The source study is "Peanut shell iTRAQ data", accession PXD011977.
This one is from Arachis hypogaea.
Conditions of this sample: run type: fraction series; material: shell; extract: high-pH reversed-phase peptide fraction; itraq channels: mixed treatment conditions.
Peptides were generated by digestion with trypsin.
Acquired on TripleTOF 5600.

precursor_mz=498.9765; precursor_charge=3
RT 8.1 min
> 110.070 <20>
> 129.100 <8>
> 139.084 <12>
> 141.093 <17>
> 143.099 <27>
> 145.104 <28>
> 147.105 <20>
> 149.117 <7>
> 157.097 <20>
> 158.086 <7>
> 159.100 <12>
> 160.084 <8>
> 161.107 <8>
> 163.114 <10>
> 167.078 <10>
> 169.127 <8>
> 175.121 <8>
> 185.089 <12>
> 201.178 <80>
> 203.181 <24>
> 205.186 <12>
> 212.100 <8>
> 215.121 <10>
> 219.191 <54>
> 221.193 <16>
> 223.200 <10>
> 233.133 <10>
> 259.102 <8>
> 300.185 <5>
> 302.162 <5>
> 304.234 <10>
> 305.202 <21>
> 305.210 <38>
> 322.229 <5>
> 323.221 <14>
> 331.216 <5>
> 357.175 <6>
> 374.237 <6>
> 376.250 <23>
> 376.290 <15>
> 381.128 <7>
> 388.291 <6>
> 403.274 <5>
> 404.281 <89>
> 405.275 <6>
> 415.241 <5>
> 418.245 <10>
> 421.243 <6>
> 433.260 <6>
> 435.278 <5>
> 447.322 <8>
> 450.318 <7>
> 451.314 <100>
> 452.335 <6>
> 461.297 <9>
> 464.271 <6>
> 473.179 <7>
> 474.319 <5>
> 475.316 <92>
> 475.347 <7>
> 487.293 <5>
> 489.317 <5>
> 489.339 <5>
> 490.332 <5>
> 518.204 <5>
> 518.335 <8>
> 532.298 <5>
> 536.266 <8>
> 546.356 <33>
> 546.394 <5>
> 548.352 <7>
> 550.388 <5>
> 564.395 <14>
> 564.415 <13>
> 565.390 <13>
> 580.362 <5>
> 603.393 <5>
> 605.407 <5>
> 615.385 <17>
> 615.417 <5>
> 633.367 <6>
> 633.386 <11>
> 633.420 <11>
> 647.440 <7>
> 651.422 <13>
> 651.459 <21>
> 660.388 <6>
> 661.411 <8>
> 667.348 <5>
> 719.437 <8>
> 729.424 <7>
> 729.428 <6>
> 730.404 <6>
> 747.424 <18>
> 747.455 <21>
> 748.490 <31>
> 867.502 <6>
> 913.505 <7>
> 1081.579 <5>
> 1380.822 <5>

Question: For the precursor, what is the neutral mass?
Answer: Mass (neutral) 1493.908 Da, computed as (m/z − 1.00728) × 3.

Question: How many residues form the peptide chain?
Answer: Length: 9 residues.

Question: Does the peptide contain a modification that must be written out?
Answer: Yes, it bears an iTRAQ 8-plex tag on the N-terminus and an iTRAQ 8-plex tag on K9.

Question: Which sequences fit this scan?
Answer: (itraq8)-VAASNPSLK(itraq8)
Chance of being right: 99%

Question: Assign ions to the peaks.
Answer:
- intact tag, 305.210
- a1, 376.290
- b1, 404.281
- a2, 447.322
- y1, 451.314
- b2, 475.316
- b3, 546.356
- y2, 564.395
- b4-H2O, 615.385
- b4, 633.386
- y3-H2O, 633.420
- y3, 651.422
- a5, 719.437
- b5-H2O, 729.424
- b5-NH3, 730.404
- b5, 747.424
- y4, 748.490
- b7-H2O, 913.505

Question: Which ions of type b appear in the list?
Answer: b1, b2, b3, b4 and b5.

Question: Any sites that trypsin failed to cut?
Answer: No missed cleavages.

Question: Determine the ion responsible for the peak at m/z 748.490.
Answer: Assignment for m/z 748.490: y4, i.e. the last 4 residues (PSLK), charge 1+.